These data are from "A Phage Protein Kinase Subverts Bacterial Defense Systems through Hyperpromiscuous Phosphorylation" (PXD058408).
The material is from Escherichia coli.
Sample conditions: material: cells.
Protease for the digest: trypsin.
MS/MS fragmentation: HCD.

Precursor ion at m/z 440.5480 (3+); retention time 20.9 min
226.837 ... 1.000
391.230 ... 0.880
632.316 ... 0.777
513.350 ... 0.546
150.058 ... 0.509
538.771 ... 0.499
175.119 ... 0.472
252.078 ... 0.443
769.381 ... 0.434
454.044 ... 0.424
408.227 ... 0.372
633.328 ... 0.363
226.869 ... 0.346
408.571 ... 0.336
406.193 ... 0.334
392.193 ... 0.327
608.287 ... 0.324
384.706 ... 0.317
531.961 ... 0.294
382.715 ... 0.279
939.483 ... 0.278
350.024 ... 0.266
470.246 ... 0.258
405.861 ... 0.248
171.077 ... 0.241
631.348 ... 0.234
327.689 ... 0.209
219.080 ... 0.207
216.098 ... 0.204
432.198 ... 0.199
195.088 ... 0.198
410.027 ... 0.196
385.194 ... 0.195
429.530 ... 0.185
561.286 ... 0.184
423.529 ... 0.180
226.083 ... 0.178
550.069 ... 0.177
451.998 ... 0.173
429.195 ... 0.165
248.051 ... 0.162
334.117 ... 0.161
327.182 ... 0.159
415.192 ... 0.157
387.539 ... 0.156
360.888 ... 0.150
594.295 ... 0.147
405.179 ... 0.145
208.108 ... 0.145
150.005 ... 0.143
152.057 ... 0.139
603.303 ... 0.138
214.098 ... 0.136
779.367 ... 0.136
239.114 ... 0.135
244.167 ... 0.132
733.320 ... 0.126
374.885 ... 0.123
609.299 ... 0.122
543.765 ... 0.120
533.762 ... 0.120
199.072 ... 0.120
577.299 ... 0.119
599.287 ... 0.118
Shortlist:
1. NEHGLHARPGTM 99%
Mods: none
Formula: C54H86N20O17S
Monoisotopic mass: 1318.6201 Da
Error: +1.6 ppm
Intensity explained: 24%
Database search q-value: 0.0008
Protein match: Multiphosphoryl transfer protein (fruB, P69812)
Protein positions: 294-305
Organism: Escherichia coli
Precursor neutral mass: 1318.622 Da
Termini: one end was not made by the enzyme
Annotation: 150.06 is y(1); 405.18 is y(4); 561.29 is y(5); 632.32 is y(6); 769.38 is y(7); 385.19 is y(7)^2+; 939.48 is y(9); 470.25 is y(9)^2+; 538.77 is y(10)^2+; 603.30 is y(11)^2+; 594.30 is y(11)-H2O^2+; 226.08 is b(2)-H2O; 216.10 is a(2)